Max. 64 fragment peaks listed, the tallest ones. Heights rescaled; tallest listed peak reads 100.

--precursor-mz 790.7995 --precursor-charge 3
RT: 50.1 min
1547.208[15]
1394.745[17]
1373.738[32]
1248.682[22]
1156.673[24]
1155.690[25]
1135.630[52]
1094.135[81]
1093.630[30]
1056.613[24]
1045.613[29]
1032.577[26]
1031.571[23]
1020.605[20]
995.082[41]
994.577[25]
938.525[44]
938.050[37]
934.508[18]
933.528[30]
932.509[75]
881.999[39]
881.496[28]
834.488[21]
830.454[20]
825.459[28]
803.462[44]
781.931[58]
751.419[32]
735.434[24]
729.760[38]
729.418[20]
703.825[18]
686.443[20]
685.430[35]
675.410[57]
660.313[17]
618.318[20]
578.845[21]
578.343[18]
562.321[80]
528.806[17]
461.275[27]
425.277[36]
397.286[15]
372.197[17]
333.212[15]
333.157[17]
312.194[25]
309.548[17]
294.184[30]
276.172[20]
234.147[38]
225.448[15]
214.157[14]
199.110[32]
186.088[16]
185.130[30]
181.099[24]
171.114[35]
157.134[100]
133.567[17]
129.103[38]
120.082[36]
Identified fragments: y2 +SK at 234.147, y3 +V at 333.212, y5 +GA at 461.275, y6 +T at 562.321, y7 +I at 675.410, y8 +Q at 803.462, y9 +E at 932.509, y10 +V at 1031.571, y14 at 1373.738, y15++ +K at 751.419, y17++ +LF at 881.496, y18++ +I at 938.050, y19++ +L at 994.577, y21++ +PT at 1093.630, b2 +AI at 185.130, y1-H2O at 129.103, a2 at 157.134, IPT-H2O internal at 294.184, IPT internal at 312.194, IPTL internal at 425.277, PTLILF internal at 685.430, F immonium at 120.082, y17++ isotope at 881.999, y19++ isotope at 995.082, y10 isotope at 1032.577
Leading candidate: AIPTLILFKGGEVVEQITGAVSK (confidence 99%)
Chemical formula: C109H184N26O32; Theoretical neutral mass: 2369.3570 Da; Mass error: +8.3 ppm; Intensity explained: 50%; Bond coverage: 14 of 22; Protein match: Thioredoxin (trxA, A0A4P6HNJ5); Residues: 72-94; Precursor neutral mass: 2369.377 Da; Order taken from the database: A1-I2, P3-T4, L7-F8, G10-V13, G19-A20, S22-K23

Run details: Recorded for this sample: material: cells; genotype: wild type; treatment: electron donor: methanol; dose: 20 mM; medium: sulfate basal medium with cobalt and vitamin B12; time: mid-exponential phase. Protein digestion was performed with trypsin. The peptide ions were fragmented by HCD; the mass spectrometer was Orbitrap Exploris 480.